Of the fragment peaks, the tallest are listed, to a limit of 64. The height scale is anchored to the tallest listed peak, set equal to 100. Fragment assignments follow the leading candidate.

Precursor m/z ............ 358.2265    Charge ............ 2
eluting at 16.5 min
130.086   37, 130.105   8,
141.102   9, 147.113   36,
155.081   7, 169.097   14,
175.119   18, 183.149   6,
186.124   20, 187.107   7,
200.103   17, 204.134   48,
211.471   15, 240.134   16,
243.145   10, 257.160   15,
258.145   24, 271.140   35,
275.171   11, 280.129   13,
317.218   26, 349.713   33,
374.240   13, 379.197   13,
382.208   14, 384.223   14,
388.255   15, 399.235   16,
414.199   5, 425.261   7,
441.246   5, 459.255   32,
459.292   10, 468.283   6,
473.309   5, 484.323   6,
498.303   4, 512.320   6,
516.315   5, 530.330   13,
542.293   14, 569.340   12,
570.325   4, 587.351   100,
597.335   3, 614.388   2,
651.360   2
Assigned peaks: 587.351 [y7]; 204.134 [y2]; 130.086 [y1-NH3]; 147.113 [y1]; 271.140 [GAAA internal]; 349.713 [p-NH3++]; 317.218 [y3]; 186.124 [b2]; 200.103 [GAA internal]; 399.235 [b5]; 240.134 [b3-NH3]; 388.255 [y4]; 257.160 [b3]; 382.208 [b5-NH3]; 169.097 [b2-NH3]; 530.330 [y6]; 569.340 [b7]; 459.292 [y5]; 187.107 [y2-NH3]; 484.323 [a6]; 512.320 [b6]; 570.325 [y7-NH3]
Possible peptides:
1) KGAAALGK [99%]
Elemental formula: C31H58N10O9 | Calculated mass: 714.4388 Da | Precursor error: -0.5 ppm | Bonds covered: 7 of 7 | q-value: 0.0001 | From protein: DNA polymerase delta subunit 3 (Pold3, Q9EQ28) | Stretches of unproven order: none

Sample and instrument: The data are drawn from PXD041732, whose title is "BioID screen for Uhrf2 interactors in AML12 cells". The sample is from Mus musculus. Recorded for this sample: strain: AML12; material: hepatocyte cell line cells; genotype: doxycycline-inducible Uhrf2-BioID; treatment: doxycycline + MG-132; dose: doxycycline 10 ug/ml, MG-132 5 uM; medium: DMEM, 10% FBS, 1% penicillin/streptomycin, 50 uM biotin; extract: streptavidin pull-down of biotinylated proteins. Digestion: trypsin. Analysis was carried out on Q Exactive HF.